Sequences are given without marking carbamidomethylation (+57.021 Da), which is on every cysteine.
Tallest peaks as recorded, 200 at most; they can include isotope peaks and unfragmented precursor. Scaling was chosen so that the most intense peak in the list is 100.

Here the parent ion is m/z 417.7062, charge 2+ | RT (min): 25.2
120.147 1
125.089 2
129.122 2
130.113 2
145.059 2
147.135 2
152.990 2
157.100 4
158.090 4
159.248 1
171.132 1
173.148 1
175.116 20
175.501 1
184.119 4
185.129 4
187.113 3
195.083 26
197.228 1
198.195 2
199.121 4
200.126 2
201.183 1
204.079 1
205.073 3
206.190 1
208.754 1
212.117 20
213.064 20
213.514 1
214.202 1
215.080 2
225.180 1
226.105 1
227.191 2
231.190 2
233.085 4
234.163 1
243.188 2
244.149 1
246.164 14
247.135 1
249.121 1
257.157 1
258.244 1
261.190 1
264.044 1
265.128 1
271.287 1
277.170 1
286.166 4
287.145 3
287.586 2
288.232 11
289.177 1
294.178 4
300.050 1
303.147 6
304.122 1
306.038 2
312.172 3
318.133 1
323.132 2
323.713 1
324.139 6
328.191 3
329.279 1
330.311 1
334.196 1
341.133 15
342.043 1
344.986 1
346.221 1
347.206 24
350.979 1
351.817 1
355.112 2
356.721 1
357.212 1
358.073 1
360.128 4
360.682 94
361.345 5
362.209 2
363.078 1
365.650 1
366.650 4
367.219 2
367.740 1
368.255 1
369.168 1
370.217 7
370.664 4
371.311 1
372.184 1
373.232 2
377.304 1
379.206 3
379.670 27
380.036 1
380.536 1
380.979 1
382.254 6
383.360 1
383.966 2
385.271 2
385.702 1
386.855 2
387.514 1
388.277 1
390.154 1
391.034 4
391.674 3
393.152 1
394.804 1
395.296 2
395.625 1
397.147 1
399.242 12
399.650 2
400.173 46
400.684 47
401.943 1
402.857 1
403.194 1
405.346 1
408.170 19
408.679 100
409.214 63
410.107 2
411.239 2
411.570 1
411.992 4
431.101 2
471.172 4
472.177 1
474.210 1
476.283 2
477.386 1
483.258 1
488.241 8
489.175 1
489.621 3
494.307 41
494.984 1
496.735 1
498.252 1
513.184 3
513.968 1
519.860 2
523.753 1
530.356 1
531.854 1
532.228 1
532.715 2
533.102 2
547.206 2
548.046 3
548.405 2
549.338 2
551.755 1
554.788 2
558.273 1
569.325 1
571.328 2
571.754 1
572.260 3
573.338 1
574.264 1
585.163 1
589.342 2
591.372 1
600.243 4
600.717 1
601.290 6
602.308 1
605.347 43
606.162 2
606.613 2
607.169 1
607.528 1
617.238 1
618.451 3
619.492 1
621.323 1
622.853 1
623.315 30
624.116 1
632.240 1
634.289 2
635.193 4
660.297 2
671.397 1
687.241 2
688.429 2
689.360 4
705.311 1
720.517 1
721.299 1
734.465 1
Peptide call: NPEFTAR
Estimated probability: 99%
Could also be: nothing close
Calculated mass: 833.4032 Da
Explained intensity: 24%
Annotated peaks: [(158.09, "y1-NH3"), (175.12, "y1"), (195.08, "b2-NH3"), (246.16, "y2"), (303.15, "y5-H2O²⁺"), (312.17, "y5²⁺"), (323.13, "b3-H2O"), (341.13, "b3"), (347.21, "y3"), (360.68, "y6²⁺"), (471.17, "b4-NH3"), (472.18, "b4-NH3 isotope"), (623.32, "y5"), (660.30, "b6")]

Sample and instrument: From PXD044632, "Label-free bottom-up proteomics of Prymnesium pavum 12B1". Organism of origin: Prymnesium parvum. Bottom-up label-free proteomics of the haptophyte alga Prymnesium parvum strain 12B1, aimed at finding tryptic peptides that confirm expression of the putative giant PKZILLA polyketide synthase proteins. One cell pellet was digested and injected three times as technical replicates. Sample conditions: strain: 12B1; material: lyophilized cell pellet; extract: tryptic peptides (urea/SDS lysate). The peptides come from proteins digested with trypsin. Instrument: Orbitrap Fusion (fragmentation by CID).